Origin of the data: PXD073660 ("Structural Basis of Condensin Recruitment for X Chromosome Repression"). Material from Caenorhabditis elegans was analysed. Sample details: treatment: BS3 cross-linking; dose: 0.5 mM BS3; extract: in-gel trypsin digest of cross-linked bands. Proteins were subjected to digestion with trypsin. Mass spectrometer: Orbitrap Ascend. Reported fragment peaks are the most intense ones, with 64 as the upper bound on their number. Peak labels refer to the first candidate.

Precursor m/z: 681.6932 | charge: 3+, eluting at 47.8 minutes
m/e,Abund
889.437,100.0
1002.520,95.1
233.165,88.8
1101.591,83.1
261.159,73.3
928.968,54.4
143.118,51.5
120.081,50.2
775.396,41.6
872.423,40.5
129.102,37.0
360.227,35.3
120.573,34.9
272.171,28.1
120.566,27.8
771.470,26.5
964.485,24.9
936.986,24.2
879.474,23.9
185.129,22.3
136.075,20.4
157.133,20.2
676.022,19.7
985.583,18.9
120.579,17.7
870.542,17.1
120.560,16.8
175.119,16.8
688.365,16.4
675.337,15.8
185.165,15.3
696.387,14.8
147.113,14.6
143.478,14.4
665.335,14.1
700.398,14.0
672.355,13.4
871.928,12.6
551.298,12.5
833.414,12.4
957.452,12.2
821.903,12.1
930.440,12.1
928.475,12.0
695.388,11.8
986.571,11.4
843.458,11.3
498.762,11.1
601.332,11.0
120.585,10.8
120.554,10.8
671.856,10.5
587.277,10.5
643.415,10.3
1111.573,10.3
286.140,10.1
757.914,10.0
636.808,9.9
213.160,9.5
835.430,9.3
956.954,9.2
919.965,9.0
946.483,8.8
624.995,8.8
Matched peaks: a1 at 143.118, y6 at 771.470, y16++ at 936.986, y15++ at 879.474, parent-NH3+++ at 676.022, y8 at 985.583, y7 at 870.542, y1 at 175.119, y12++ at 700.398, b14++ at 821.903, y16-NH3++ at 928.475, b10++ at 587.277, y5 at 643.415, b2 at 286.140, y13++ at 757.914, b11++ at 636.808, y16+++ at 624.995
Best match: [Carbamidomethyl]-IDDKDASQKDVQELLLR (leaning, 70%); else ID[Carbamidomethyl]DKDASQKDVQELLLR (doubtful, 10%); else another sequence or form (doubtful, 20%)
Too few site-determining ions to place the modification firmly.
Neutral mass: 2042.058 Da